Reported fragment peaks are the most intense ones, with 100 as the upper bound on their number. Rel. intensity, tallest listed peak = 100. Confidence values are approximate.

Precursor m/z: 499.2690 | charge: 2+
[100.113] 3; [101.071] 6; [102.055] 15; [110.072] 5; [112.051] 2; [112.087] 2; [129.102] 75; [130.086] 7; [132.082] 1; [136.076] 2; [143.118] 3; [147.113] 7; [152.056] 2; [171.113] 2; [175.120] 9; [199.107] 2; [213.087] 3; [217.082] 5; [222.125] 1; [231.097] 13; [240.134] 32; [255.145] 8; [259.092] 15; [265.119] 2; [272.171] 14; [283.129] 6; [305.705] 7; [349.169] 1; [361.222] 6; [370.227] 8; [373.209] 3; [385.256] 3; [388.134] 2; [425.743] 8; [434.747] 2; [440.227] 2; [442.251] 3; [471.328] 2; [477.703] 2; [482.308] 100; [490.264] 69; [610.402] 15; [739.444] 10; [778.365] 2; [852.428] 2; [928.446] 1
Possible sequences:
#1 EEEKPLPR - 99%
Modified residues: none
Theoretical neutral mass: 996.5240 Da
Mass error: -0.6 ppm
Share of listed intensity explained: 62%
Backbone bonds with an ion: 7 of 7
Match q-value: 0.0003
Precursor neutral mass: 996.523 Da
Residues whose order the peaks leave open: none
Fragment annotation: 175.120 y1 | 272.171 y2 | 385.256 y3 | 482.308 y4 | 610.402 y5 | 305.705 y5 2+ | 739.444 y6 | 370.227 y6 2+ | 434.747 y7 2+ | 259.092 b2 | 388.134 b3 | 255.145 y2-NH3 | 361.222 y6-H2O 2+ | 425.743 y7-H2O 2+ | 102.055 a1 | 231.097 a2 | 490.264 precursor-H2O 2+ | 112.087 immonium R-NH3

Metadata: This sample is of Mus musculus origin. Sample details: material: brain. enzyme=trypsin. Spectra from Q Exactive.